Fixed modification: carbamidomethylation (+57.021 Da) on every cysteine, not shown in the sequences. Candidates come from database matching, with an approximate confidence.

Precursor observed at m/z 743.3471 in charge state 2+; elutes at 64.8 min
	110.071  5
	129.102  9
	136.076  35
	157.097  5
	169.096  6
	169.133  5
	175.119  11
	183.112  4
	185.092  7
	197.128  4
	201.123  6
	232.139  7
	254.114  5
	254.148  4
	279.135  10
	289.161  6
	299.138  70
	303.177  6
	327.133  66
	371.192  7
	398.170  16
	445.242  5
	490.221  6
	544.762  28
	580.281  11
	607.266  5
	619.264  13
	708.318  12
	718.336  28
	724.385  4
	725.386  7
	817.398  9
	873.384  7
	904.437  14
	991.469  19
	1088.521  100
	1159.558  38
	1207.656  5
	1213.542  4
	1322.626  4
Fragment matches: 136.076 Imm-Y, 157.097 internal PS-28, 169.096 internal AP, 175.119 y1, 185.092 internal PS, 232.139 y2, 299.138 a2, 327.133 b2, 371.192 internal PSSV, 398.170 b3, 490.221 y4, 544.762 y10^2+, 580.281 y11^2+, 619.264 y5, 718.336 y6, 817.398 y7, 904.437 y8, 991.469 y9, 1088.521 y10, 1159.558 y11, 1322.626 y12
ID: YYAPSSVVEEEGR 0.99
Modified residues: none
Calculated mass: 1484.6783 Da
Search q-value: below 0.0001
Neutral mass: 1484.680 Da
Order not fixed by the main ion series: none

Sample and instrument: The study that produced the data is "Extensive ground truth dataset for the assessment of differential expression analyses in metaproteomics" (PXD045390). Proteins were cut into peptides with trypsin. Fragmentation was carried out by HCD, with Orbitrap Exploris 480 as the instrument.